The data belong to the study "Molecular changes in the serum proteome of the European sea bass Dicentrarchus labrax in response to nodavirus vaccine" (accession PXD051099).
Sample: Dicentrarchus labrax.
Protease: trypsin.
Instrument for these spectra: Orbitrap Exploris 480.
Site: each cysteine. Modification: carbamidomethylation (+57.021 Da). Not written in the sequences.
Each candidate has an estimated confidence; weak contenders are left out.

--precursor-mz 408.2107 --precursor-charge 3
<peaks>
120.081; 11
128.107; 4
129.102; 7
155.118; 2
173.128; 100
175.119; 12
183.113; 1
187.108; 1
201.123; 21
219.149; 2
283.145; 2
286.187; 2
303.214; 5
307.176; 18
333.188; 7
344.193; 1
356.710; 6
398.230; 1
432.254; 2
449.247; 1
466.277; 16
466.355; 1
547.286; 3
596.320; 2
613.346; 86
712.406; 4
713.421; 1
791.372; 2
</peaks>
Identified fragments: y1 = 175.119, F immonium = 120.081, y3 = 333.188, y5 = 547.286, y4 = 432.254, b7 = 791.372, b3 = 344.193
Proposed peptide: KSQFGQDVSAR [fairly high]
Modified residues: none
Chemical formula: C51H83N17O18
Explained intensity: 12%
From protein: Apolipoprotein A-IV (A0A8C4DD04)
Location: 87-97
Taxon: Dicentrarchus labrax